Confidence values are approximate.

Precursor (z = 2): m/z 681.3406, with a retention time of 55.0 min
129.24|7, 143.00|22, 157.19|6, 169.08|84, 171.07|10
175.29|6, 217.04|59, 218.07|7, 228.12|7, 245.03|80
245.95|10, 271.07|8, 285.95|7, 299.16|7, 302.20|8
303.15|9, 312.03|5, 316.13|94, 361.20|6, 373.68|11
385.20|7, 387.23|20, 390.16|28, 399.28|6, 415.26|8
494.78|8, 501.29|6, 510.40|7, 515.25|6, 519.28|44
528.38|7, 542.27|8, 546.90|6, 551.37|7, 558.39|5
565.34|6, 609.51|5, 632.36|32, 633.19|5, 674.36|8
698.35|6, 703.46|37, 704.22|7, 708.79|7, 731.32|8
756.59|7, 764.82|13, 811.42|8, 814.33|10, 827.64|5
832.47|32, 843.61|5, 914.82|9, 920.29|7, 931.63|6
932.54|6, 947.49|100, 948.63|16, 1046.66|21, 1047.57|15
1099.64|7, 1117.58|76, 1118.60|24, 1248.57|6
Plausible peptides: {"LMAVDEAIESGAR": "99%"}
Formula: C56H96N16O21S
Theoretical neutral mass: 1360.6657 Da
Error: +0.7 ppm
Matched intensity: 67%
Bond coverage: 11 of 12
Species: Methylorubrum extorquens
Observed mass: 1360.667 Da
Ions assigned: y1 = 175.29, y3 = 303.15, y4 = 390.16, y5 = 519.28, y6 = 632.36, y7 = 703.46, y8 = 832.47, y9 = 947.49, y10 = 1046.66, y11 = 1117.58, y12 = 1248.57, b2 = 245.03, b3 = 316.13, b4 = 415.26, b8 = 843.61, y1-H2O = 157.19, y5-H2O = 501.29, y8-H2O = 814.33, y11-H2O = 1099.64, a2 = 217.04, a4 = 387.23, y6 iso1 = 633.19, y9 iso1 = 948.63, y10 iso1 = 1047.57, y11 iso1 = 1118.60

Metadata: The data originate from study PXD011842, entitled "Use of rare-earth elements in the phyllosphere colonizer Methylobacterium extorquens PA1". The origin of the sample is Methylorubrum extorquens PA1. Sample conditions: strain: PA1; material: bacterial cells. For digestion, trypsin was used. Acquisition: HCD on Orbitrap Fusion. Expect fragment mass errors of up to 0.5 m/z.